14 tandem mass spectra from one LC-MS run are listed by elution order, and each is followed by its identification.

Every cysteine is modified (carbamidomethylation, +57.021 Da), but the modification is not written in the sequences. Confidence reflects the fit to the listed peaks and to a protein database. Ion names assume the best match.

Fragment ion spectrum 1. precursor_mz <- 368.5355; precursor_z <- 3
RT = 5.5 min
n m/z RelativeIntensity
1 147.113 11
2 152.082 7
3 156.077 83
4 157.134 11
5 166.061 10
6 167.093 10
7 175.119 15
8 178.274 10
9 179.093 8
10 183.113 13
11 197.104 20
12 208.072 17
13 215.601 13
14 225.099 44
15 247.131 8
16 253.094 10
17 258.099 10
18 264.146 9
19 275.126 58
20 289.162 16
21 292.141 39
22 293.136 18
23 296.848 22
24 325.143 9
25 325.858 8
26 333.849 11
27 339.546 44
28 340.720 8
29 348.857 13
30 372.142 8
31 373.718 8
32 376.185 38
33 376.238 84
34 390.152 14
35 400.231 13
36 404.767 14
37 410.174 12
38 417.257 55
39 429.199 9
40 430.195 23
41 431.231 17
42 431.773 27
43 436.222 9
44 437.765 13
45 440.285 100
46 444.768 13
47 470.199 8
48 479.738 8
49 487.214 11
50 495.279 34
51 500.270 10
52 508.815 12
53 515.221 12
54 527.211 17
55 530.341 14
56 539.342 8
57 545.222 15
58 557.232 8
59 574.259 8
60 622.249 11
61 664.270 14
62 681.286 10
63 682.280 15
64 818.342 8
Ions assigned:
y1 147.113
y3-NH3 400.231
y3 417.257
y7++ 437.765
b4-NH3 470.199
y8++ 495.279
y4 530.341
b5-NH3 557.232
b5 574.259
Shortlist:
1. NDRTSLNRK	high, 90%

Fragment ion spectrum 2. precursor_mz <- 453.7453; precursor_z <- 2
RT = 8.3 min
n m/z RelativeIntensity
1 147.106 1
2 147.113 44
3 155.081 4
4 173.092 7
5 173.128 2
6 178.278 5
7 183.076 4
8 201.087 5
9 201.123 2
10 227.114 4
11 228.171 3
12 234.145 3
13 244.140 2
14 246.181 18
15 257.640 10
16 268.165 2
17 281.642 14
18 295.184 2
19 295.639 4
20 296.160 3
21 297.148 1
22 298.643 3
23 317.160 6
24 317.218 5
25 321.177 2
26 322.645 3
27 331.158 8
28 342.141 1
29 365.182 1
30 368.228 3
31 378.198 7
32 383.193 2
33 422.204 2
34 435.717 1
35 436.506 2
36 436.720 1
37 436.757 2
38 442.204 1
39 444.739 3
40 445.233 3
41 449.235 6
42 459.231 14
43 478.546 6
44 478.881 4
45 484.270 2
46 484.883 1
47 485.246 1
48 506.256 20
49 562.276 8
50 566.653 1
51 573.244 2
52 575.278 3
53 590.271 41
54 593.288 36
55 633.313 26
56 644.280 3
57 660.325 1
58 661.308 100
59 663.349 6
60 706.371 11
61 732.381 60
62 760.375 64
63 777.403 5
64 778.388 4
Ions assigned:
y1 147.113
b2-NH3 227.114
y2-H2O 228.171
b2 244.140
y2 246.181
b5++ 295.639
y3 317.218
b6-NH3++ 322.645
b6++ 331.158
b4-NH3 442.204
precursor-H2O++ 444.739
precursor-NH3++ 445.233
b4 459.231
a5 562.276
b5-NH3 573.244
b5 590.271
a6 633.313
b6-NH3 644.280
b6 661.308
y6 663.349
a7 732.381
b7 760.375
Shortlist:
1. SRTNMAVK	very high, 99%
Likely also present: EALSGAGSSK, 2+, precursor 453.73. Ions: b2 201.087, y2 234.145, y3 321.177, y4 378.198, y5 449.235, y6 506.256, y7 593.288, y8 706.371

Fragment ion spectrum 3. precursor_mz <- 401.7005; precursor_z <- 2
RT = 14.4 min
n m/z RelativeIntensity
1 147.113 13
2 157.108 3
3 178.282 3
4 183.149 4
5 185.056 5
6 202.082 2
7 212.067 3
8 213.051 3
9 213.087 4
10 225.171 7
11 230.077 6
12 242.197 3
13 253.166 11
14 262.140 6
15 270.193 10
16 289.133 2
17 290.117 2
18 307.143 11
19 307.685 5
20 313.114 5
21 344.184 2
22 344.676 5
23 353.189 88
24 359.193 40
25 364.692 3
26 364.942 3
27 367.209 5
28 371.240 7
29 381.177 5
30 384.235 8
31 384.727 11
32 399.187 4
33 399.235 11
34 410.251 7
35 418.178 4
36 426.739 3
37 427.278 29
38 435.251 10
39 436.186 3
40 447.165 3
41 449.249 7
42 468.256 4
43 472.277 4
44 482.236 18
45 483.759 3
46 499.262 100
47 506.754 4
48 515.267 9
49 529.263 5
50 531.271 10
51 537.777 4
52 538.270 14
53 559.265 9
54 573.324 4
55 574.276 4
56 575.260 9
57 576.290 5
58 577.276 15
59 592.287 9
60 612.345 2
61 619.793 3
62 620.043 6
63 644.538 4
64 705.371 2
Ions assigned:
y1 147.113
a2 202.082
b2-H2O 212.067
b2-NH3 213.051
b2 230.077
y2 262.140
b3-H2O 313.114
y6++ 344.184
y3 359.193
y4 472.277
y5 573.324
Shortlist:
1. DNTIPDK	high, 90%
Likely also present: RINDIRECK, 3+, precursor 401.88. Ions: b2 270.193, y2 307.143, b3 384.235, y3 436.186, b4 499.262, y4 592.287, b5 612.345, y5 705.371

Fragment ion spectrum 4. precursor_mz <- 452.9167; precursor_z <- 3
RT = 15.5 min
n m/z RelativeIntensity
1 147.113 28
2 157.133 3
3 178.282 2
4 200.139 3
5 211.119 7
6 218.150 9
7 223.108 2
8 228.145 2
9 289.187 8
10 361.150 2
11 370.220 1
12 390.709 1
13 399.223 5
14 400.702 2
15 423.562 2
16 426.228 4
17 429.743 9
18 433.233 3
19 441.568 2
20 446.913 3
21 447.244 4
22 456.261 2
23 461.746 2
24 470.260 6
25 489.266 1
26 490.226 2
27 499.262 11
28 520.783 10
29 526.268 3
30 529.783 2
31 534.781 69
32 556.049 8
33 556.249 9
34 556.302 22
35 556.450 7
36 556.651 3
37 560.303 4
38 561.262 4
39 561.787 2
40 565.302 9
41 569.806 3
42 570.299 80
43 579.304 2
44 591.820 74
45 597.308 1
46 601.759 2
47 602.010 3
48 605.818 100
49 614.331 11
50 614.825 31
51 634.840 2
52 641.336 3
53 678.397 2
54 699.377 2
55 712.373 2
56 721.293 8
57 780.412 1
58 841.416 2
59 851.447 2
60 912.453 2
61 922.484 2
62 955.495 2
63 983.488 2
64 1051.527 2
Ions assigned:
y1 147.113
y2-H2O 200.139
b2-NH3 211.119
y2 218.150
b2 228.145
y3 289.187
b4 370.220
b8-NH3++ 390.709
b8++ 399.223
b9-NH3++ 426.228
y9++ 429.743
precursor-H2O+++ 446.913
precursor-NH3+++ 447.244
b10-NH3++ 461.746
b10++ 470.260
y5 489.266
b5 499.262
y11-H2O++ 520.783
b11-NH3++ 526.268
y11++ 529.783
b11++ 534.781
y12-H2O++ 556.302
y6 560.303
b12-NH3++ 561.787
y12++ 565.302
b6 570.299
b13-NH3++ 597.308
b13++ 605.818
y13-NH3++ 634.840
b7 641.336
y7-NH3 699.377
b8-NH3 780.412
b9-NH3 851.447
b10-NH3 922.484
b11-NH3 1051.527
Shortlist:
1. ARAAEAARAAEAAK	very high, 99%

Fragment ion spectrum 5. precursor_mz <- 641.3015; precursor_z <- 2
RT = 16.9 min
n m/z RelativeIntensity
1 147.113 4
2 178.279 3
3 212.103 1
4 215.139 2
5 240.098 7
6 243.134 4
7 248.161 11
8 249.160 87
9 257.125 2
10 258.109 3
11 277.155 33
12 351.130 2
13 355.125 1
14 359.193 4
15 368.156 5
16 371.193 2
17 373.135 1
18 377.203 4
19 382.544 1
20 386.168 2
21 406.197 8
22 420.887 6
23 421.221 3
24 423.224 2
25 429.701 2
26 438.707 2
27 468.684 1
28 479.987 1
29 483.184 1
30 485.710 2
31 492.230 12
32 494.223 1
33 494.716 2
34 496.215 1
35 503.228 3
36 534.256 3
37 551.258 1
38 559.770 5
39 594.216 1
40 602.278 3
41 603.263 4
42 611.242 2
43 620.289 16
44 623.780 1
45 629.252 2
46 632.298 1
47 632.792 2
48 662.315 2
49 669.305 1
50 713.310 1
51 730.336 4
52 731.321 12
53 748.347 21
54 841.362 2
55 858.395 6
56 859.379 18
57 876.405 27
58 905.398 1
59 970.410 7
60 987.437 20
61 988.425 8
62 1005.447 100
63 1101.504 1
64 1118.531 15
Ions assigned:
y1 147.113
internal LE-CO 215.139
internal EQ-H2O 240.098
internal LE 243.134
y2 248.161
a2 249.160
internal QQ 257.125
internal EQ 258.109
b2 277.155
internal QDE-H2O 355.125
y3-H2O 359.193
internal EQQ-H2O 368.156
internal LEQ 371.193
internal QDE 373.135
y3 377.203
internal EQQ 386.168
b3 406.197
y7-H2O++ 429.701
y7++ 438.707
y4 492.230
y8-H2O++ 494.223
y8-NH3++ 494.716
y8++ 503.228
b4 534.256
y9-NH3++ 551.258
y9++ 559.770
y5-H2O 602.278
y5-NH3 603.263
y5 620.289
precursor-H2O++ 632.298
precursor-NH3++ 632.792
b5 662.315
y6-H2O 730.336
y6-NH3 731.321
y6 748.347
y7-H2O 858.395
y7-NH3 859.379
y7 876.405
b7 905.398
y8-H2O 987.437
y8-NH3 988.425
y8 1005.447
y9-NH3 1101.504
y9 1118.531
Shortlist:
1. YLEQQQDETK	very high, 99%

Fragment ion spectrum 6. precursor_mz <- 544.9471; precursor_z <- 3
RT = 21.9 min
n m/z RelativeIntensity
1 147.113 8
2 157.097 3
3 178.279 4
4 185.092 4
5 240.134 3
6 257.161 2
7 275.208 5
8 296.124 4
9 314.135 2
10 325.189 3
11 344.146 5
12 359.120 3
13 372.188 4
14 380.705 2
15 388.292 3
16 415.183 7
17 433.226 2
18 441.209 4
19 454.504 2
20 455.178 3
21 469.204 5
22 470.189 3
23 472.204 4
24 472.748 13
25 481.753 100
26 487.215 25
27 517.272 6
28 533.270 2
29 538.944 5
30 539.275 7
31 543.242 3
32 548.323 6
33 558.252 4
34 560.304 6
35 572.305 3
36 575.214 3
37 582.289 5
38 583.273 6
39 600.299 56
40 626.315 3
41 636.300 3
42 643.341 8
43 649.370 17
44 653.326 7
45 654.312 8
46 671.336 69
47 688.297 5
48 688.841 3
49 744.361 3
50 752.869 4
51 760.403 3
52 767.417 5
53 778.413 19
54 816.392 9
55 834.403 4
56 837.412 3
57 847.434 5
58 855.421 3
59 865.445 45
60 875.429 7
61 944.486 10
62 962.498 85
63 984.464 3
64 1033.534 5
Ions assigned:
y1 147.113
internal PS-CO 157.097
internal PS 185.092
b2-NH3 240.134
b2 257.161
y2 275.208
internal PSE-H2O 296.124
internal PSE 314.135
y5++ 325.189
internal DDL 344.146
internal QDD 359.120
b3 372.188
y6-H2O++ 380.705
y3 388.292
internal DDLA 415.183
y7++ 433.226
b4-H2O 469.204
b4-NH3 470.189
internal QDDL 472.204
y8-H2O++ 472.748
y8++ 481.753
b4 487.215
y9++ 517.272
precursor-H2O+++ 538.944
precursor-NH3+++ 539.275
y4 548.323
a5 572.305
internal PSETC 575.214
b5-H2O 582.289
b5-NH3 583.273
b5 600.299
a6 643.341
y5 649.370
b6-H2O 653.326
b6-NH3 654.312
b6 671.336
internal PSETCL 688.297
y12++ 688.841
y13-NH3++ 744.361
y13++ 752.869
y6-H2O 760.403
y6 778.413
b8-H2O 837.412
y7-H2O 847.434
b8 855.421
y7 865.445
y8-H2O 944.486
y8 962.498
b9 984.464
y9 1033.534
Shortlist:
1. KQDDLAPSETCLKK	very high, 99%

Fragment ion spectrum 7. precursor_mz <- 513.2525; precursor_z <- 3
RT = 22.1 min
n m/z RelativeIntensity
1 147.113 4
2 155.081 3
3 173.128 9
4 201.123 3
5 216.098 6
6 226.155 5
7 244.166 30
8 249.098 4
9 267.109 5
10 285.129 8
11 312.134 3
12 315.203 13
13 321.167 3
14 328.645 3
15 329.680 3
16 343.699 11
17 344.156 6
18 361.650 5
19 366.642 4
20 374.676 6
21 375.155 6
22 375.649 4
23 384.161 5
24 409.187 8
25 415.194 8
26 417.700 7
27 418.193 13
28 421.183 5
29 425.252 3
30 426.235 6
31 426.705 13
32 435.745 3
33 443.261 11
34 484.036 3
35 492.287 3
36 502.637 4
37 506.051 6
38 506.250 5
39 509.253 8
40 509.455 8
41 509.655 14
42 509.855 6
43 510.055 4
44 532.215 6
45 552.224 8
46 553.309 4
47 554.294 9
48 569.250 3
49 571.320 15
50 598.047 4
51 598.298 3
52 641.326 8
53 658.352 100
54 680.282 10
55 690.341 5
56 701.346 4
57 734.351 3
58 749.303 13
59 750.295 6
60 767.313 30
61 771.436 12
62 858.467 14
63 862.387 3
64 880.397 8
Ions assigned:
y1 147.113
b2 155.081
internal SL-CO 173.128
internal SL 201.123
internal QS 216.098
y2-H2O 226.155
y2 244.166
internal EH-H2O 249.098
internal EH 267.109
y3 315.203
y6-NH3++ 321.167
y6++ 329.680
internal SQQ 344.156
b7-H2O++ 375.155
b7-NH3++ 375.649
b7++ 384.161
internal SQQA 415.194
b4 421.183
y4-H2O 425.252
y4-NH3 426.235
y4 443.261
b5 552.224
y5-NH3 554.294
y5 571.320
y6-NH3 641.326
y6 658.352
b6 680.282
b7-H2O 749.303
b7 767.313
y7 771.436
y8 858.467
b8-H2O 862.387
b8 880.397
Shortlist:
1. GPEHMQSLSQQAPK	very high, 99%

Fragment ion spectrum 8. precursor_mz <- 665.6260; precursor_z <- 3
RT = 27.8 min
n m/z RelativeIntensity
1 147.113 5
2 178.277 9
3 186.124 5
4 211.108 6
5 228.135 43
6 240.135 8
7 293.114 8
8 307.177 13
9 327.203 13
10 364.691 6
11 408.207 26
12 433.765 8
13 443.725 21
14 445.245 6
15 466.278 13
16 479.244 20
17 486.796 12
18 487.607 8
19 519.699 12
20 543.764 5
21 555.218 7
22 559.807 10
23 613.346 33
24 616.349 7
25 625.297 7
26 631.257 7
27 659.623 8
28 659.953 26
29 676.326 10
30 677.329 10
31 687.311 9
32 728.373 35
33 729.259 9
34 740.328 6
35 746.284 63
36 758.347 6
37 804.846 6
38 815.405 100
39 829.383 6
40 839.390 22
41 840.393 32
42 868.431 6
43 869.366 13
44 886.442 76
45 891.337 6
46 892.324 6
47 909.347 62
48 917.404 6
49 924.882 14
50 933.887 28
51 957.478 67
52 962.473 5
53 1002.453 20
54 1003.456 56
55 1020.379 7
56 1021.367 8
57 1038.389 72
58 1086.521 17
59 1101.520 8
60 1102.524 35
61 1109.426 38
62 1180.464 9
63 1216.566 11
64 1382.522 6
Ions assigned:
y1 147.113
b2-H2O 240.135
internal YE 293.114
y4++ 307.177
y5++ 364.691
y6++ 408.207
y7++ 443.725
y3 466.278
y8++ 479.244
b8++ 519.699
y9++ 543.764
b9++ 555.218
y4 613.346
y10++ 625.297
b5 631.257
precursor-H2O+++ 659.623
precursor-NH3+++ 659.953
y5 728.373
b6-NH3 729.259
y12++ 740.328
b6 746.284
y13++ 804.846
y6 815.405
y7-H2O 868.431
y14++ 869.366
y7 886.442
b7-H2O 891.337
b7-NH3 892.324
b7 909.347
b15++ 924.882
y15++ 933.887
y8 957.478
b8-H2O 1020.379
b8-NH3 1021.367
b8 1038.389
y9 1086.521
b9 1109.426
b10 1180.464
b12 1382.522
Shortlist:
1. KEEEDDYEAASDFYRK	very high, 99%
Likely also present: INVYYNEATGGK, 2+, precursor 664.83. Ions: b2 228.135, b3 327.203, y7 676.326, y8 839.390, y9 1002.453, y10 1101.520

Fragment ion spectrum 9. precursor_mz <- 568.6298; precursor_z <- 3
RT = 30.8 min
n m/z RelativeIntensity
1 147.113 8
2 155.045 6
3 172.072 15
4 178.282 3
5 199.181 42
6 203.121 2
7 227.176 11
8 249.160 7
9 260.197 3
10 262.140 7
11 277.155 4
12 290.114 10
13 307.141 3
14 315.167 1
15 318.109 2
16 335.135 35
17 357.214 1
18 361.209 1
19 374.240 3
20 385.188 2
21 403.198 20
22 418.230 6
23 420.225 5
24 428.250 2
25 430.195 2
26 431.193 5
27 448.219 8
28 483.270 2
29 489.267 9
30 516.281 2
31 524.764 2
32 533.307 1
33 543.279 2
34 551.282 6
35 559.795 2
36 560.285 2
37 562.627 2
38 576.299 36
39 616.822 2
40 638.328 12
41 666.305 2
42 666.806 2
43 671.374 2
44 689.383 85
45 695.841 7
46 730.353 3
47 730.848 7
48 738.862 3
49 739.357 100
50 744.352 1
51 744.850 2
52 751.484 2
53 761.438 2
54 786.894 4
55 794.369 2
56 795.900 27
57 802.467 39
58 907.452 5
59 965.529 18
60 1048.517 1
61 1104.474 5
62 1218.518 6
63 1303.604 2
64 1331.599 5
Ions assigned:
y1 147.113
a2 199.181
b2 227.176
y2 260.197
y3-NH3 357.214
y3 374.240
internal LSDN 430.195
y8++ 524.764
b5 543.279
precursor-H2O+++ 562.627
y10++ 638.328
y11++ 695.841
y12-H2O++ 730.353
y12-NH3++ 730.848
y12++ 739.357
y13-H2O++ 786.894
y13++ 795.900
y8 1048.517
Shortlist:
1. LLSDNLCRQTENLK	very high, 99%
Likely also present: GNYILSAGVDK, 2+, precursor 568.80. Ions: b2 172.072, y2 262.140, b3 335.135, y3 361.209, y4 418.230, b4 448.219, y5 489.267, y6 576.299, y7 689.383, y8 802.467, y9 965.529

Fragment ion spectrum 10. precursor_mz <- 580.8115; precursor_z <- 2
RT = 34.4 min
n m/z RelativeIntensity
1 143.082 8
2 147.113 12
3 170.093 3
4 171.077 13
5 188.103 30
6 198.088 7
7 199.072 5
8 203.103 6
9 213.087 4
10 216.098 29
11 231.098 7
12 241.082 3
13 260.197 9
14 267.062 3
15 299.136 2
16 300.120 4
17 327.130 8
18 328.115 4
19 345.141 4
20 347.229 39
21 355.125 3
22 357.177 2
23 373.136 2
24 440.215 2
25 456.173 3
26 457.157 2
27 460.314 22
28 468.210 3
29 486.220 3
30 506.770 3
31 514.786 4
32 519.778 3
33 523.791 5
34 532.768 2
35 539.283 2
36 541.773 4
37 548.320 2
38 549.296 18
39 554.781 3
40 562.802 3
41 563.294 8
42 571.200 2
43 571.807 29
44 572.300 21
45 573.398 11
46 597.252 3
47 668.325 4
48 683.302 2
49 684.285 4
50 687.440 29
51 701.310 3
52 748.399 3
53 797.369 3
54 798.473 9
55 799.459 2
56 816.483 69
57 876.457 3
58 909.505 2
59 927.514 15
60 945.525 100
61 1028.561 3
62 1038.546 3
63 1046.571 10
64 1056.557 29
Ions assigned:
y1 147.113
a2 188.103
b2-H2O 198.088
b2-NH3 199.072
internal TE-CO 203.103
internal TE-H2O 213.087
b2 216.098
internal TE 231.098
y2 260.197
b3-H2O 327.130
b3-NH3 328.115
b3 345.141
y3 347.229
internal EEN-H2O 355.125
internal ENL 357.177
internal EEN 373.136
b4-H2O 456.173
b4-NH3 457.157
y4 460.314
internal EENL 486.220
y9-H2O++ 514.786
y9++ 523.791
b5-NH3 571.200
precursor-H2O++ 571.807
precursor-NH3++ 572.300
y5 573.398
b6-H2O 683.302
b6-NH3 684.285
y6 687.440
b6 701.310
b7-NH3 797.369
y7-H2O 798.473
y7-NH3 799.459
y7 816.483
y8-H2O 927.514
y8 945.525
y9-H2O 1028.561
y9 1046.571
Shortlist:
1. NTEENLLSLK	very high, 99%

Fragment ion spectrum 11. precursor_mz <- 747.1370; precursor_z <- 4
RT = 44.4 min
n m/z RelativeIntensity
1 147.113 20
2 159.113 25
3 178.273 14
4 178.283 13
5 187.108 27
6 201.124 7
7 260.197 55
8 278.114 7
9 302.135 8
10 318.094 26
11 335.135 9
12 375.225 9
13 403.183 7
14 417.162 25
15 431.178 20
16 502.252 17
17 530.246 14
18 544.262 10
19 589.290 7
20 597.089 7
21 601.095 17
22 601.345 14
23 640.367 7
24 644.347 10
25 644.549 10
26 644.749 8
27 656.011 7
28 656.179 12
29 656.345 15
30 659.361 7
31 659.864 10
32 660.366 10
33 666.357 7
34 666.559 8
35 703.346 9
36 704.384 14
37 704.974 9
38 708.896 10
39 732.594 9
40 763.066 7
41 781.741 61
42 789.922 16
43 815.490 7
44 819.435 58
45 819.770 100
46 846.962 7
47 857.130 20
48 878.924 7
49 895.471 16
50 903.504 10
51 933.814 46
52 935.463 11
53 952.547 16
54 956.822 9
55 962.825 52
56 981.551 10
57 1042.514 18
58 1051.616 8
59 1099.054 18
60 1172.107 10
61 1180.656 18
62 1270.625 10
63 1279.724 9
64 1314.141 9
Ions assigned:
y1 147.113
a2 159.113
b2 187.108
y2 260.197
b3 302.135
internal SDD 318.094
y3 375.225
b4 417.162
internal SDDI 431.178
a5 502.252
b5 530.246
y11++ 640.367
y12++ 708.896
y22+++ 781.741
y7 815.490
y23+++ 819.435
y23+++ isotope 819.770
y24+++ 857.130
y25+++ 895.471
y26+++ 933.814
y8 952.547
y27+++ 962.825
y9 1051.616
y22++ 1172.107
y10 1180.656
y11 1279.724
Shortlist:
1. VSDDILGNSDRPGSGVHVEVHDLLVDIK	very high, 99%

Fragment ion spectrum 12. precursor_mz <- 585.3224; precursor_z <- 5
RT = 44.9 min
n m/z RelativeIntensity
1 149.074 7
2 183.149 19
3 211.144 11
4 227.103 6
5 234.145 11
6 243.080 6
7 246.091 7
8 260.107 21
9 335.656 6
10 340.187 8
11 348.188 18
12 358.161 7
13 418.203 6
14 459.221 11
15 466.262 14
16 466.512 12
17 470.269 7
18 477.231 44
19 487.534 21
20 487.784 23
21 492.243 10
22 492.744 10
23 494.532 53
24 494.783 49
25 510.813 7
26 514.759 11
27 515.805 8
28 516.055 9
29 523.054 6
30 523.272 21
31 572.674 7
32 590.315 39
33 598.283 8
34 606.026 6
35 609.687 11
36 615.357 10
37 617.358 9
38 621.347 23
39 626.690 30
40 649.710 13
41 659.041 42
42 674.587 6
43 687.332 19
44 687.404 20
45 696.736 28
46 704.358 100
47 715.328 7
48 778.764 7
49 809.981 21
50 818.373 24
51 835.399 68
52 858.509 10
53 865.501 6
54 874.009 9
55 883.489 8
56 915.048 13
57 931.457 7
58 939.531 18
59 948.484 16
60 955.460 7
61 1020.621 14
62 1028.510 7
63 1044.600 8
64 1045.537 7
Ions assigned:
internal PI-CO 183.149
internal PI 211.144
internal PE 227.103
y2 234.145
b2-NH3 243.080
internal MN 246.091
b2 260.107
internal PEL 340.187
y3 348.188
internal DEL 358.161
y7++ 418.203
y4-H2O 459.221
y4 477.231
y9-NH3++ 514.759
y9++ 523.272
y5 590.315
b16+++ 626.690
b17+++ 659.041
y6-NH3 687.332
b18+++ 696.736
y6 704.358
y7-NH3 818.373
y7 835.399
y8-NH3 931.457
b16++ 939.531
y8 948.484
y9-NH3 1028.510
b18++ 1044.600
y9 1045.537
Shortlist:
1. MQDELLKPISRKVPELPLMNLENSK	high, 90%

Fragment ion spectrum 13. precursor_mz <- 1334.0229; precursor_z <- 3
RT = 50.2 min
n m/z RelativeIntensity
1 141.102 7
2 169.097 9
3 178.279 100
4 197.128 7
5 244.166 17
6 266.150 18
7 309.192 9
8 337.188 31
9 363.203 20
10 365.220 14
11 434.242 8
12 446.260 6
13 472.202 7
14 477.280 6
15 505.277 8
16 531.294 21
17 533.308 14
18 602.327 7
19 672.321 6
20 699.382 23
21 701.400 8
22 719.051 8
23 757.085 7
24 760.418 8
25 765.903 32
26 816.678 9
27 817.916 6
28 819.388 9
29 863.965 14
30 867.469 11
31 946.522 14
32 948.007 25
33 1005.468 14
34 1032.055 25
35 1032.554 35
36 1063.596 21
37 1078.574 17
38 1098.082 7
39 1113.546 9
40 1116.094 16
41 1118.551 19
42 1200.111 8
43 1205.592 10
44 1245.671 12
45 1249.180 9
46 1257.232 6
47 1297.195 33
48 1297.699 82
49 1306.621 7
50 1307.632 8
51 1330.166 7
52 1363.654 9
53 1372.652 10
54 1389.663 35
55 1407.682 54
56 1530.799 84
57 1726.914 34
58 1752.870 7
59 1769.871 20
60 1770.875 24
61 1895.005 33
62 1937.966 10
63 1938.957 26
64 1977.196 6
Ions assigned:
internal PA-CO 141.102
internal PA 169.097
internal PV 197.128
y2 244.166
internal PPA 266.150
internal PAPA 337.188
internal PPPA 363.203
internal PAPV 365.220
internal PPAPA 434.242
y4 446.260
internal PSTGE 472.202
internal PAPAPA 505.277
internal PPPAPA 531.294
internal PAPAPV 533.308
b6 672.321
y7 760.418
y15++ 765.903
b7 819.388
y17++ 863.965
y9 946.522
y19++ 948.007
b8 1005.468
y21++ 1032.055
y21++ isotope 1032.554
y23++ 1116.094
b9 1118.551
b10 1205.592
y12 1245.671
y27++ 1297.195
y27++ isotope 1297.699
b11 1306.621
b11 isotope 1307.632
b12-H2O 1389.663
b12 1407.682
y15 1530.799
y17 1726.914
b16 1769.871
b16 isotope 1770.875
y19 1895.005
b18 1937.966
Shortlist:
1. KAEDLDFWLSTTPPPAPAPAPAPVPSTGELSVNTVTTPK	high, 90%

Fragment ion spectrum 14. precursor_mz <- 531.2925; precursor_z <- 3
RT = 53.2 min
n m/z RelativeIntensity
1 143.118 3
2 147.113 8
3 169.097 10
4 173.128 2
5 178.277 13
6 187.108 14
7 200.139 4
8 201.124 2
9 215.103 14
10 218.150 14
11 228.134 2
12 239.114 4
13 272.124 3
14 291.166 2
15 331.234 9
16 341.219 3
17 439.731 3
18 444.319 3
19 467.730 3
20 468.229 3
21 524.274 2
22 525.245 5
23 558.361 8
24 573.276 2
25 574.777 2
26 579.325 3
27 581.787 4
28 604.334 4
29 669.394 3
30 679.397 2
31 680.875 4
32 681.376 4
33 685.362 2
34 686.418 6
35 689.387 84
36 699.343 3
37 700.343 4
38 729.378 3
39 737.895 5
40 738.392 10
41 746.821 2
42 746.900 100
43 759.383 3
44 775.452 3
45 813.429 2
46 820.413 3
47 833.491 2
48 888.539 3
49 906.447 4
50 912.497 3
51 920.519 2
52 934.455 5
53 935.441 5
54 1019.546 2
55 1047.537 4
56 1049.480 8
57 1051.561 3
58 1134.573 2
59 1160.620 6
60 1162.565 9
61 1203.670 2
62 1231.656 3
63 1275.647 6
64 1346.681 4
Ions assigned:
y1 147.113
a2 187.108
y2-H2O 200.139
y2-NH3 201.124
b2 215.103
y2 218.150
internal NL 228.134
b3 272.124
y3 331.234
internal NLL 341.219
y4 444.319
y5 558.361
b10++ 574.777
y10++ 604.334
y6-NH3 669.394
y12-NH3++ 680.875
y12-NH3++ isotope 681.376
y6 686.418
y12++ 689.387
y13-H2O++ 737.895
y13-NH3++ 738.392
y13++ 746.900
b7 759.383
y7 833.491
b8 906.447
y8 920.519
y9 1051.561
Shortlist:
1. VDGIRMSFQNLLAK	very high, 99%

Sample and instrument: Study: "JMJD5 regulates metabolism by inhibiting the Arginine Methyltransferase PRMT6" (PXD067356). The study covers Homo sapiens and Mus musculus. Sample conditions: genotype: JMJD5 wild type. Digestion of the proteins employed trypsin. Mass spectrometer Orbitrap Fusion Lumos, fragmentation HCD.